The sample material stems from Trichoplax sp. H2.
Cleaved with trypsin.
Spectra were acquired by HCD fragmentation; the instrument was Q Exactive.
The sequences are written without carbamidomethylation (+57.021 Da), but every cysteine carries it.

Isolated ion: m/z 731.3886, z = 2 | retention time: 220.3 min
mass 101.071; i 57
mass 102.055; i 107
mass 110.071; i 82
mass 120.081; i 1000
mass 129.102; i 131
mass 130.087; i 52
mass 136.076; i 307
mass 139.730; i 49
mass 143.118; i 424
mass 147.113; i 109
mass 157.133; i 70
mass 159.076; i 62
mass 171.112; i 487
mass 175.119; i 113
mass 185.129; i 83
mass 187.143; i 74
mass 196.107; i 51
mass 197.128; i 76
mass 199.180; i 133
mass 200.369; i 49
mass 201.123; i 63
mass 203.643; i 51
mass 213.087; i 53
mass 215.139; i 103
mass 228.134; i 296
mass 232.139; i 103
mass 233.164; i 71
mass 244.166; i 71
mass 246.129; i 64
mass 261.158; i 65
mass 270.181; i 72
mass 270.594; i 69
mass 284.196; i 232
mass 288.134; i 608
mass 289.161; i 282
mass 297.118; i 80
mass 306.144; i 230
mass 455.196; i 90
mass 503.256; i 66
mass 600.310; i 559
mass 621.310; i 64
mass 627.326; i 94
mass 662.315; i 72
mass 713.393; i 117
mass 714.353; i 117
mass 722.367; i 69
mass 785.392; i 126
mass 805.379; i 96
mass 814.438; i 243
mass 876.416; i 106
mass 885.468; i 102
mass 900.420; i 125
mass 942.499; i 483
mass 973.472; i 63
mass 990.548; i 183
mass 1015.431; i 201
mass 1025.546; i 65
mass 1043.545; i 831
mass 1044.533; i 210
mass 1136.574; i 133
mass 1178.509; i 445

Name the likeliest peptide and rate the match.
1) ASFITGATLPVDGGR - 99%

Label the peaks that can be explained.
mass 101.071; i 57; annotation none
mass 102.055; i 107; annotation none
mass 110.071; i 82; annotation none
mass 120.081; i 1000; annotation immonium F
mass 129.102; i 131; annotation none
mass 130.087; i 52; annotation none
mass 136.076; i 307; annotation none
mass 139.730; i 49; annotation none
mass 143.118; i 424; annotation none
mass 147.113; i 109; annotation none
mass 157.133; i 70; annotation none
mass 159.076; i 62; annotation b2
mass 171.112; i 487; annotation none
mass 175.119; i 113; annotation y1
mass 185.129; i 83; annotation none
mass 187.143; i 74; annotation internal IT-CO
mass 196.107; i 51; annotation none
mass 197.128; i 76; annotation internal PV
mass 199.180; i 133; annotation none
mass 200.369; i 49; annotation none
mass 201.123; i 63; annotation none
mass 203.643; i 51; annotation none
mass 213.087; i 53; annotation none
mass 215.139; i 103; annotation internal IT
mass 228.134; i 296; annotation none
mass 232.139; i 103; annotation y2
mass 233.164; i 71; annotation internal FI-CO
mass 244.166; i 71; annotation none
mass 246.129; i 64; annotation none
mass 261.158; i 65; annotation internal FI
mass 270.181; i 72; annotation none
mass 270.594; i 69; annotation none
mass 284.196; i 232; annotation none
mass 288.134; i 608; annotation b3-H2O
mass 289.161; i 282; annotation y3
mass 297.118; i 80; annotation none
mass 306.144; i 230; annotation b3
mass 455.196; i 90; annotation none
mass 503.256; i 66; annotation y5
mass 600.310; i 559; annotation y6
mass 621.310; i 64; annotation none
mass 627.326; i 94; annotation none
mass 662.315; i 72; annotation none
mass 713.393; i 117; annotation y7
mass 714.353; i 117; annotation none
mass 722.367; i 69; annotation none
mass 785.392; i 126; annotation none
mass 805.379; i 96; annotation none
mass 814.438; i 243; annotation y8
mass 876.416; i 106; annotation none
mass 885.468; i 102; annotation none
mass 900.420; i 125; annotation none
mass 942.499; i 483; annotation y10
mass 973.472; i 63; annotation none
mass 990.548; i 183; annotation none
mass 1015.431; i 201; annotation none
mass 1025.546; i 65; annotation none
mass 1043.545; i 831; annotation y11
mass 1044.533; i 210; annotation none
mass 1136.574; i 133; annotation none
mass 1178.509; i 445; annotation none